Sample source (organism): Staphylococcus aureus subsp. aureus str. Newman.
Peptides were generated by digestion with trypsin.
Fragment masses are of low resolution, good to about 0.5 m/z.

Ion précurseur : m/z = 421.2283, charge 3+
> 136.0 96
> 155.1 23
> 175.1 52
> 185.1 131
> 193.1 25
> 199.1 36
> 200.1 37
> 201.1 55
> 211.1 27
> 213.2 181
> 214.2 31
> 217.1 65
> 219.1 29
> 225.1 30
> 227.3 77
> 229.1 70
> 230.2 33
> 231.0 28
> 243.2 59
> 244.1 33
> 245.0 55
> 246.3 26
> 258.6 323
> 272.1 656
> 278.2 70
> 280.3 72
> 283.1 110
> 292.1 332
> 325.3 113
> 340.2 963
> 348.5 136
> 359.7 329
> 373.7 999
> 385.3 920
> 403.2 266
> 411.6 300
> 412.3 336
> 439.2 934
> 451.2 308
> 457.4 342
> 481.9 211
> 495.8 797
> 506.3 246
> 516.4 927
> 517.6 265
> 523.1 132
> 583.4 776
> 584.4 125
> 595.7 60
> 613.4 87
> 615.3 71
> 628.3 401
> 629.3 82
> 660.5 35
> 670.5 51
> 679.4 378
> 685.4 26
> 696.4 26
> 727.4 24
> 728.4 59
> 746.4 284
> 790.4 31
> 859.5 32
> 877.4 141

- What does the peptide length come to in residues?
  Residues: 10.

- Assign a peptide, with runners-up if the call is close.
    SRLPEYMIPR	very high

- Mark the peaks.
  175.1 -> y1, 272.1 -> y2, 385.3 -> y3, 516.4 -> y4, 679.4 -> y5, 340.2 -> y5²⁺, 583.4 -> b5, 292.1 -> b5²⁺, 746.4 -> b6, 373.7 -> b6²⁺, 877.4 -> b7, 439.2 -> b7²⁺, 495.8 -> b8²⁺, 790.4 -> y6-H2O, 283.1 -> b5-H2O²⁺, 859.5 -> b7-H2O, 136.0 -> Y immonium, 517.6 -> y4 M+1, 584.4 -> b5 M+1

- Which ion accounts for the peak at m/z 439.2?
  The signal at m/z 439.2 corresponds to b7²⁺, namely the first 7 residues (SRLPEYM), charge 2+.

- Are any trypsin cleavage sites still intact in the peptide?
  Yes: after R2 (1 in all).

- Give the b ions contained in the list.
  b5, b6, b7 and b8.